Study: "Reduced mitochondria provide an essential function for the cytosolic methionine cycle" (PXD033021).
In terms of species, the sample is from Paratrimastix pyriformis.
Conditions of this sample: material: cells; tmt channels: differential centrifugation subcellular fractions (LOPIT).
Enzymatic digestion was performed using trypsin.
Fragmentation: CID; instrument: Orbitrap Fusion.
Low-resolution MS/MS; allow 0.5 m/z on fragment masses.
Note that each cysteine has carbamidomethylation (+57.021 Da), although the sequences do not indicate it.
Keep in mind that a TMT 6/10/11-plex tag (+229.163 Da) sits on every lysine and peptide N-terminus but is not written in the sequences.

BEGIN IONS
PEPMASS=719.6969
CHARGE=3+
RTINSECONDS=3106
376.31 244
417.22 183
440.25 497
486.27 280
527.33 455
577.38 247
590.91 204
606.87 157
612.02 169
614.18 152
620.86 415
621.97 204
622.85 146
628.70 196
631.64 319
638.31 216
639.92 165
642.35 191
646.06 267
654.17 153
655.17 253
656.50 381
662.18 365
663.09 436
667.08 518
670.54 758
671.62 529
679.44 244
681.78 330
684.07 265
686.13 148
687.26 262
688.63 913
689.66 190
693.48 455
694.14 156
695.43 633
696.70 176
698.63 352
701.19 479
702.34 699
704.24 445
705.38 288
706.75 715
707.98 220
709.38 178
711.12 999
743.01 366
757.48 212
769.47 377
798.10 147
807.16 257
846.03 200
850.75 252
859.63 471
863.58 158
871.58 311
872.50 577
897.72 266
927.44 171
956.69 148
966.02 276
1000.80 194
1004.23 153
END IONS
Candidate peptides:
  AGGAPSVQQQSSSSESPAPR	99%
Modified residues: only the fixed ones
Formula: C85[13C]4H146N27[15N]O34
Calculated monoisotopic mass: 2156.0661 Da
Mass error: +1.3 ppm
Share of listed intensity explained: 23%
Bonds covered: 9 of 19
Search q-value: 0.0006
Protein: PAS domain sensory protein FXL5 (PAPYR_2371, A0ABQ8UQ74)
Protein positions: 1041-1060
Peak labels: 440.25 [y4], 486.27 [b4], 527.33 [y5], 577.38 [b10(2+)], 612.02 [b11-H2O(2+)], 620.86 [b11(2+)], 638.31 [y6-H2O], 656.50 [y6], 670.54 [b6], 769.47 [b7], 807.16 [b15-H2O(2+)], 859.63 [b16(2+)], 897.72 [b8]